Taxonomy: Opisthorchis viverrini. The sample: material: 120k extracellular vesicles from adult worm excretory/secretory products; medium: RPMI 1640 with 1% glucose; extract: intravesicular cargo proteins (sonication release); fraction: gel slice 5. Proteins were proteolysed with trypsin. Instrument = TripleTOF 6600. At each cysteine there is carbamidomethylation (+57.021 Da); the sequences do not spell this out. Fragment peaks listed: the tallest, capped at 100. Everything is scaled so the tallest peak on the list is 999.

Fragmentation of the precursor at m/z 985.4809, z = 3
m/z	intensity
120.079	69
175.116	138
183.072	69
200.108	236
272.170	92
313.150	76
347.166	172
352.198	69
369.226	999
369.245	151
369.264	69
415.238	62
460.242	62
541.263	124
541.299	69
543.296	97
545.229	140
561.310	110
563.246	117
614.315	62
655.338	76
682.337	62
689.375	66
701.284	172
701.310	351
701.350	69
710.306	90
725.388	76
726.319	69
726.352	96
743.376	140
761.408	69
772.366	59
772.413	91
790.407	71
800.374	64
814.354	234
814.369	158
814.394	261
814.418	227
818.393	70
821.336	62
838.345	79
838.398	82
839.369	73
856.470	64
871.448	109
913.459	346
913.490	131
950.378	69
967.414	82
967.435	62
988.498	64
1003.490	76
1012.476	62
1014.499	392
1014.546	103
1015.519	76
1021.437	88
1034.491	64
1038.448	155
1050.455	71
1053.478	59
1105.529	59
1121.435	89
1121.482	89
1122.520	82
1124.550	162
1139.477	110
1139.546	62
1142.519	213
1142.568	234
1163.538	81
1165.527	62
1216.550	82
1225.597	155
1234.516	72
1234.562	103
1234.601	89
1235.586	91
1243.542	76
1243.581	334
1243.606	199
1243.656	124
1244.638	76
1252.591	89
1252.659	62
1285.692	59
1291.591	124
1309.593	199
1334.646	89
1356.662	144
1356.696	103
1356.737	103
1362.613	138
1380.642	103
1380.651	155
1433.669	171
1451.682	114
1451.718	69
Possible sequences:
* AQFSEFQEATIGAAFLTQTVICGDPPR - near certain
Mods: only the fixed ones
Calculated mass: 2953.4280 Da
Share of listed intensity explained: 56%
Bonds covered: 23 of 26
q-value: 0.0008
Source protein: Ras family protein (T265_07070, A0A074ZDZ6)
Protein's organism: Opisthorchis viverrini
Precursor neutral mass: 2953.421 Da
Residues whose order the peaks leave open: A1-Q2, S4-E5, G23-D24
Assigned peaks: {"immonium F": 120.079, "y1": 175.116, "b2-NH3": 183.072, "b2": 200.108, "y2": 272.170, "b3": 347.166, "y3-NH3": 352.198, "y3": 369.226, "y5": 541.263, "b5-H2O": 545.229, "b5": 563.246, "y6": 701.310, "b6": 710.306, "y13-H2O(2+)": 743.376, "y7": 814.394, "y15-H2O(2+)": 814.418, "b7-NH3": 821.336, "b7": 838.398, "y8": 913.459, "b8-NH3": 950.378, "b8": 967.414, "y9": 1014.499, "y9 M+1": 1015.519, "b9-NH3": 1021.437, "b9": 1038.448, "b10-H2O": 1121.482, "y10-H2O": 1124.550, "b10": 1139.477, "y10": 1142.568, "y11-H2O": 1225.597, "b11-H2O": 1234.562, "b11-NH3": 1235.586, "y11": 1243.606, "b11": 1252.591, "b12-H2O": 1291.591, "b12": 1309.593, "y12": 1356.696, "b13-H2O": 1362.613, "b13": 1380.642, "b14-H2O": 1433.669, "b14": 1451.682}